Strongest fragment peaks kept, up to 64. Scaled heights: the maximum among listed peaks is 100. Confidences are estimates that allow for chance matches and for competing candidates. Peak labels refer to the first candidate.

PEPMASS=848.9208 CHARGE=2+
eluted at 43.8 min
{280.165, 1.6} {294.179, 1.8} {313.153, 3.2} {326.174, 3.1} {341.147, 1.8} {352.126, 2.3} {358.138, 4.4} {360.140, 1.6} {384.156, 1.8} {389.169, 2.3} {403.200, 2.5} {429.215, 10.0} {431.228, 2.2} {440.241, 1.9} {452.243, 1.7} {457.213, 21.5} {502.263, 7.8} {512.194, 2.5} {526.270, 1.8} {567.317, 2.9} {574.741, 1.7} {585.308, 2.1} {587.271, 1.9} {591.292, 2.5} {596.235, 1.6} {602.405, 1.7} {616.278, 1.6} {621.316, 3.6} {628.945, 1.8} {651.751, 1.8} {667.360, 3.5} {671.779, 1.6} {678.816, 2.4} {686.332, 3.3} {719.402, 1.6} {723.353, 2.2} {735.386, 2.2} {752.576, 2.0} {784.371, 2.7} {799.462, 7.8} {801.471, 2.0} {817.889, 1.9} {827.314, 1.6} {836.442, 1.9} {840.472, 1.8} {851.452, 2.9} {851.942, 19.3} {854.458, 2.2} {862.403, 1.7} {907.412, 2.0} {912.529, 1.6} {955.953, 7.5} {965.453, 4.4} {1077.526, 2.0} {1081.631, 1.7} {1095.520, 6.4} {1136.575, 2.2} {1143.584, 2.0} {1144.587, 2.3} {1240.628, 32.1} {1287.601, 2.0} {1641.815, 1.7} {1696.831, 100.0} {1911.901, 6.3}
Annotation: 326.174 internal PEV | 358.138 b3 | 457.213 b4 | 567.317 y5 | 667.360 b6 | 965.453 b9-H2O | 1143.584 y10 | 1144.587 y10 13C | 1240.628 y11 | 1696.831 precursor
Rank 1: MPEVPLNSDFGYSIK, 90%
Calculated monoisotopic mass: 1695.8178 Da; Protein match: Carboxypeptidase regulatory-like domain-containing protein (SAMN05444388_104406, A0A1M5N398); Residues: 340-354; Protein's organism: Flavobacterium johnsoniae; Precursor neutral mass: 1695.827 Da; Stretches of unproven order: M1-E3, N7-F10, G11-K15

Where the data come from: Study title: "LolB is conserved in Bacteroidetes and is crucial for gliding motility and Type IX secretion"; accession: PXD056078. Sampled organism(s): Flavobacterium johnsoniae. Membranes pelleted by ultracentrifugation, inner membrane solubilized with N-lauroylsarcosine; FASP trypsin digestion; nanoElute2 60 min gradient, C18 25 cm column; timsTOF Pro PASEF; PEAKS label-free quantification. Enzymatic digestion was performed using trypsin. Data acquired on timsTOF Pro.